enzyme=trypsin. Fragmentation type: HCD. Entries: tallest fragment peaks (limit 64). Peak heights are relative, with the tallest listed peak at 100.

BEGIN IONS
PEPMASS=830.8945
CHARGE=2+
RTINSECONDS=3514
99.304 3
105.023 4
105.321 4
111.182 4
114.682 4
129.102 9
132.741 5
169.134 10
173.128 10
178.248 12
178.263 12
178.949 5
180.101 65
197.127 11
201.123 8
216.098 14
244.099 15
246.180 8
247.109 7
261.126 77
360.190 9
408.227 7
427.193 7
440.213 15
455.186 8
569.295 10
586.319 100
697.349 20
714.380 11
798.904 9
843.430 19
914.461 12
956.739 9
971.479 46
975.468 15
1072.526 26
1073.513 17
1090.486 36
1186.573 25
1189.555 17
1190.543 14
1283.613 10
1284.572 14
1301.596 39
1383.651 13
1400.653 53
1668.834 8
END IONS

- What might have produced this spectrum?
  IM(ox)VDNTGAEQPENVK (very strong)

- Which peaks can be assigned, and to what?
  129.102  y1-18
197.127  b2-64
216.098  internal-NT
246.180  y2
247.109  internal-M(ox)V
261.126  b2
360.190  b3
440.213  internal-PENV
569.295  y5-17
586.319  y5
697.349  y6-17
714.380  y6
843.430  y7
914.461  y8
971.479  y9
1072.526  y10
1186.573  y11
1284.572  y12-17
1301.596  y12
1383.651  y13-17
1400.653  y13

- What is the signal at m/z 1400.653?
  m/z 1400.653 corresponds to y13, i.e. the last 13 residues (VDNTGAEQPENVK), charge 1+.

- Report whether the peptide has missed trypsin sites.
  There are none.

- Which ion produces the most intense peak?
  Peak m/z 586.319 -> y5: the last 5 residues (PENVK), charge 1+.

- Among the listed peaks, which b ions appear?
  b2 and b3.